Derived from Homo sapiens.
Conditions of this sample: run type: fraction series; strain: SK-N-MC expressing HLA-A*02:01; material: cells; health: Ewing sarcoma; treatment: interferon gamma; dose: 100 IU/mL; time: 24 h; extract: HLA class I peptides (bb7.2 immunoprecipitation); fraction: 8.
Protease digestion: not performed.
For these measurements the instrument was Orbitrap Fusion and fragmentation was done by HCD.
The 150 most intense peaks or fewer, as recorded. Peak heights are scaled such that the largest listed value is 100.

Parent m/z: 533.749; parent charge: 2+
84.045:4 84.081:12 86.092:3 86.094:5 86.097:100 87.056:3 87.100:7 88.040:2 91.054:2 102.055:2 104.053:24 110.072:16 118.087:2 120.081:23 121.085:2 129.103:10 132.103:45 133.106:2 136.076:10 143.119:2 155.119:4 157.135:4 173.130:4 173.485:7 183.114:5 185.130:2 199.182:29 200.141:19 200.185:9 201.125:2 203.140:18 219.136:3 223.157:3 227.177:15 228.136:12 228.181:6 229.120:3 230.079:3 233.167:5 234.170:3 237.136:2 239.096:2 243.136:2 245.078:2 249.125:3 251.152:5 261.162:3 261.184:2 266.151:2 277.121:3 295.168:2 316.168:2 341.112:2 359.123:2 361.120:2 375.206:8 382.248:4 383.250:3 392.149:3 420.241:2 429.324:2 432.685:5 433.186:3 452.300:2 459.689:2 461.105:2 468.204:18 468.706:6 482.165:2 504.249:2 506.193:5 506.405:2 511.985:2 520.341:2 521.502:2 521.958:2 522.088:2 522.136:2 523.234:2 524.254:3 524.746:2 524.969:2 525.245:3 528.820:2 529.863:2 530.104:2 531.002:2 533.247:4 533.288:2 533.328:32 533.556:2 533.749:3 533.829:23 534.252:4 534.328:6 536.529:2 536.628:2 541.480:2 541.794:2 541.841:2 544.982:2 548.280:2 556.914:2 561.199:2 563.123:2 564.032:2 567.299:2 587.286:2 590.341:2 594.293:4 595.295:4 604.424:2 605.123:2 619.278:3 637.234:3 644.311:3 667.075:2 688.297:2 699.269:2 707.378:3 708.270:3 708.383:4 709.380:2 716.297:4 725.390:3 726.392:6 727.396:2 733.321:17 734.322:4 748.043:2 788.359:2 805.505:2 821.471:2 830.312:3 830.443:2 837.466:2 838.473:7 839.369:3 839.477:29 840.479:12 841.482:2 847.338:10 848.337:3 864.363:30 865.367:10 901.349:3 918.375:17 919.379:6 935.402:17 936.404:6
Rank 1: NLFEDNMAL
Estimated probability: 99%
Mods: none
Share of listed intensity explained: 49%
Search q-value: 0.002
Protein match: Protein Niban 1 (NIBAN1, Q9BZQ8)
Order not fixed by the main ion series: N1-L2
Matched peaks: 132.103 (y1); 203.140 (y2); 839.369 (y7); 228.136 (b2); 375.206 (b3); 504.249 (b4); 619.278 (b5); 733.321 (b6); 864.363 (b7); 935.402 (b8); 185.130 (y2-H2O); 716.297 (b6-NH3); 847.338 (b7-NH3); 918.375 (b8-NH3); 87.056 (a1); 200.141 (a2); 524.746 (parent-H2O^2); 533.749 (parent^2); 230.079 (internal DN); 233.167 (internal LF-CO); 245.078 (internal ED); 249.125 (internal FE-CO); 261.162 (internal LF); 277.121 (internal FE); 341.112 (internal EDN-H2O); 359.123 (internal EDN); 361.120 (internal DNM); 392.149 (internal FED); 506.193 (internal FEDN); 84.045 (immonium E-H2O); 86.097 (immonium L/I); 88.040 (immonium D); 102.055 (immonium E); 104.053 (immonium M); 120.081 (immonium F); 87.100 (immonium L/I iso1); 121.085 (immonium F iso1); 133.106 (y1 iso1); 534.252 (parent^2 iso1); 734.322 (b6 iso1); 848.337 (b7-NH3 iso1); 865.367 (b7 iso1); 919.379 (b8-NH3 iso1); 936.404 (b8 iso1)